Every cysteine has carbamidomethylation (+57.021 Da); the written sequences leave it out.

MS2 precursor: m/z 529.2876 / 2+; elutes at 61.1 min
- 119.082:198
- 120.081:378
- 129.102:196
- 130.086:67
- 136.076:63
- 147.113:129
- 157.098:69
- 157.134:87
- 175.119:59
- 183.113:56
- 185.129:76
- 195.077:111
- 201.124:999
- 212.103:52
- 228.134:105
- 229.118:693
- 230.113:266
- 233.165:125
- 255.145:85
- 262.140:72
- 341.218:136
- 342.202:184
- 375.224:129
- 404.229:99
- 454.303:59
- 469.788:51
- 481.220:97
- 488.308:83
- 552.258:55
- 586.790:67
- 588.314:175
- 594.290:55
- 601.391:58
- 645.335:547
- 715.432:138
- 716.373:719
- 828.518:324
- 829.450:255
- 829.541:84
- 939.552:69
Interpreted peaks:
y1 147.113
y3 404.229
y5 588.314
y6 645.335
y7 716.373
y8 829.450
b2 229.118
b3 342.202
y1-H2O 129.102
y1-NH3 130.086
a2 201.124
LA-CO internal 157.134
LA internal 185.129
First choice: DLLAGPSWAK (0.99)
Molecular formula: C49H76N12O14; Calculated monoisotopic mass: 1056.5604 Da; Error: +0.2 ppm; Share of listed intensity explained: 58%; Source protein: tRNA endonuclease ANKZF1 (ANKZF1, Q9H8Y5); Residues: 277-286; Precursor neutral mass: 1056.561 Da; Residues whose order the peaks leave open: D1-L2, P6-S7, W8-A9

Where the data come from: The specimen is from Homo sapiens. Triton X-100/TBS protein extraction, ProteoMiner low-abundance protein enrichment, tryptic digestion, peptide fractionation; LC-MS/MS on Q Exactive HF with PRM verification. Experimental condition: material: kidney tissue; method: LC-MS/MS, Q Exactive HF. Digestion of the proteins employed trypsin. Fragmentation technique: HCD.